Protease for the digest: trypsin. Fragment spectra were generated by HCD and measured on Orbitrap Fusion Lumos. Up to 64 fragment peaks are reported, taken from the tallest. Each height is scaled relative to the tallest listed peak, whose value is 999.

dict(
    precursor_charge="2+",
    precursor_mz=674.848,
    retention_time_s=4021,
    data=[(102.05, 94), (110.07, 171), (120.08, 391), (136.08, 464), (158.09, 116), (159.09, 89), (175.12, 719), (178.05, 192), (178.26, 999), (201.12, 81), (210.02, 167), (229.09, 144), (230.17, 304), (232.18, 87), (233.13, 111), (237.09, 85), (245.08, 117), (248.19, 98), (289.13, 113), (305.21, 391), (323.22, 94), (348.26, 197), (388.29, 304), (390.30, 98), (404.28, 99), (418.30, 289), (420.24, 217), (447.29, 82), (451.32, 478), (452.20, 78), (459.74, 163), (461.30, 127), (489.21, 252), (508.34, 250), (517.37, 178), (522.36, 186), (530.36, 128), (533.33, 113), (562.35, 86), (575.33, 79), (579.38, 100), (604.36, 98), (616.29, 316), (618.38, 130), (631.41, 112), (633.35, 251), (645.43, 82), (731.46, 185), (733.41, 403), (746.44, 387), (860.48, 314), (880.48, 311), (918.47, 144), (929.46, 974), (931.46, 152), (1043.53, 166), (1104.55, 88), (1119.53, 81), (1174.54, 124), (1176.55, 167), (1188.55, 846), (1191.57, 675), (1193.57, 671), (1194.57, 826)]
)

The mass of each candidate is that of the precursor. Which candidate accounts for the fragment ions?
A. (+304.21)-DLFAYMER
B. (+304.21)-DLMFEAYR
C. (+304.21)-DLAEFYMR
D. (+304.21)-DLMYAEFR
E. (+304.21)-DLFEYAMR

C, which is (+304.21)-DLAEFYMR. b and y ions with a match: 4 for A, 4 for B, 9 for C, 4 for D and 5 for E.

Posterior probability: 0.99
What each peak is:
Imm-E 102.05
Imm-F 120.08
Imm-Y 136.08
y1-NH3 158.09
y1 175.12
y2-NH3 289.13
intact tag 305.21
b1 420.24
y3-NH3 452.20
b2 533.33
b3 604.36
y4 616.29
b4 733.41
b5 880.48
y7 929.46
b6 1043.53